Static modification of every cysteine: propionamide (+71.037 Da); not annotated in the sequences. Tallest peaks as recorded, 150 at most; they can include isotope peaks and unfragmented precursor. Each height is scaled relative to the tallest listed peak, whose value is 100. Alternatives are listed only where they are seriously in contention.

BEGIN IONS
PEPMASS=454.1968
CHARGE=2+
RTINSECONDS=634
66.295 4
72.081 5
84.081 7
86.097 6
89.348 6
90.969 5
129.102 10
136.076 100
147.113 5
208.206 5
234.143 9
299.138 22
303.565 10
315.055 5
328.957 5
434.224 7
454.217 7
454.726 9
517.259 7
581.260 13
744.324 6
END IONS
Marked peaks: y(1) at 147.113, y(2) at 234.143, y(4) at 434.224, y(5) at 581.260, y(6) at 744.324, y(1)-H2O at 129.102, y(5)-CH4SO at 517.259, a(2) at 299.138, imm(K-NH3) at 84.081, imm(Y) at 136.076
Candidates: {"YYM(+15.99)AESK": 0.99}
Theoretical neutral mass: 906.3793 Da; Protein match: Cytochrome b5 type B (CYB5B, A0ABI0P008); Residues: 142-148; Observed mass: 906.379 Da; Order not fixed by the main ion series: A4-E5

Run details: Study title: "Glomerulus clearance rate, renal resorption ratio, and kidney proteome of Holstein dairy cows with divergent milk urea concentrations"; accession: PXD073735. The sample analysed here came from Bos taurus. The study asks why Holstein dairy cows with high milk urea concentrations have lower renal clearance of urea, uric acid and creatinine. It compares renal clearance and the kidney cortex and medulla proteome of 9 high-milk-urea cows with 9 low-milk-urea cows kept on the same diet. Digestion was done with trypsin. Instrument used: Q Exactive HF.